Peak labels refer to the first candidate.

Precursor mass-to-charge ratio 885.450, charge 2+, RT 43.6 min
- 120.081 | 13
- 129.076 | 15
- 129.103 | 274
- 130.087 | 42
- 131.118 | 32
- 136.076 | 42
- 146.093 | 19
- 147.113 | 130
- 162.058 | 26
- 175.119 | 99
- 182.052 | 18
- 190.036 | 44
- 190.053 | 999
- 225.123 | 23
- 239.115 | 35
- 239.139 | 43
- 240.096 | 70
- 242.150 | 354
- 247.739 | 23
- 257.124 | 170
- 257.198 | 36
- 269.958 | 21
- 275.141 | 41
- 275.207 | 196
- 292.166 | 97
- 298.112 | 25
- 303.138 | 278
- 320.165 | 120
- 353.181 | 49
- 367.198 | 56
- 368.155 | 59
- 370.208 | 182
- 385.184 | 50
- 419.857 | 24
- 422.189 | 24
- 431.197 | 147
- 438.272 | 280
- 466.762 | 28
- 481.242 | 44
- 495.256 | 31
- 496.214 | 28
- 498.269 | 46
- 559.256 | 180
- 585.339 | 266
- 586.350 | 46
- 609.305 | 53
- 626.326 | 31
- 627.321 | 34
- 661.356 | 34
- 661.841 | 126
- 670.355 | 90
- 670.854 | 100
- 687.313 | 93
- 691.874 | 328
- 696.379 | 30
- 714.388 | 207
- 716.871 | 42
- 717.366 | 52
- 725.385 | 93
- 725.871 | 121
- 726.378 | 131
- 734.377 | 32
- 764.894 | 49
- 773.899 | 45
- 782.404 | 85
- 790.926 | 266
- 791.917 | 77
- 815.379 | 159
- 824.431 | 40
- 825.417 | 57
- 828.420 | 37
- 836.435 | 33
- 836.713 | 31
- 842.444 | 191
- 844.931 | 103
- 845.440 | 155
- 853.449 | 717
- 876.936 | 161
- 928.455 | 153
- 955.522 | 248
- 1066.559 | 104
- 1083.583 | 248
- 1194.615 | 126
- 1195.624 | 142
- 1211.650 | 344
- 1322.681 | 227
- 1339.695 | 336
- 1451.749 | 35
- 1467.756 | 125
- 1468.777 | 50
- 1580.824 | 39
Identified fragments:
ion	m/z
y1 +K	147.113
y2 +K	275.207
y3 +Y	438.272
y4 +F	585.339
y5 +E	714.388
y6 +Q	842.444
y7 +L	955.522
y8 +Q	1083.583
y9 +Q	1211.650
y10 +Q	1339.695
y10++	670.355
y11 +Q	1467.756
y11++	734.377
y12++ +L	790.926
b1 +[+42.0106]-M[+15.9949]	190.053
b2 +L	303.138
b3 +Q	431.197
b4 +Q	559.256
b5 +Q	687.313
b6 +Q	815.379
b7 +L	928.455
y1-H2O	129.103
y1-NH3	130.087
y2-H2O	257.198
y5-H2O	696.379
y6-H2O	824.431
y6-NH3	825.417
y8-NH3	1066.559
y9-NH3	1194.615
y10-NH3	1322.681
y10-H2O++	661.356
y10-NH3++	661.841
y11-H2O++	725.385
y11-NH3++	725.871
y12-NH3++	782.404
b2-CH4SO	239.139
b3-CH4SO	367.198
b4-CH4SO	495.256
a1	162.058
a2	275.141
parent-CH4SO++	853.449
parent-NH3++	876.936
LQ internal	242.150
QQ internal	257.124
YK internal	292.166
LQQ internal	370.208
QQQ internal	385.184
LQQQ internal	498.269
F immonium	120.081
Y immonium	136.076
y10++ iso1	670.854
y11-NH3++ iso1	726.378
y9-NH3 iso1	1195.624
Candidates, best first:
* [+42.0106]-M[+15.9949]LQQQQLQEFYKK: 99%
Elemental formula: C79H124N20O24S
Calculated monoisotopic mass: 1768.8818 Da
Matched intensity: 81%
Bond coverage: 12 of 12
Observed mass: 1768.885 Da
Stretches of unproven order: none

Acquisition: The sample was sourced from Homo sapiens. Ions fragmented via HCD.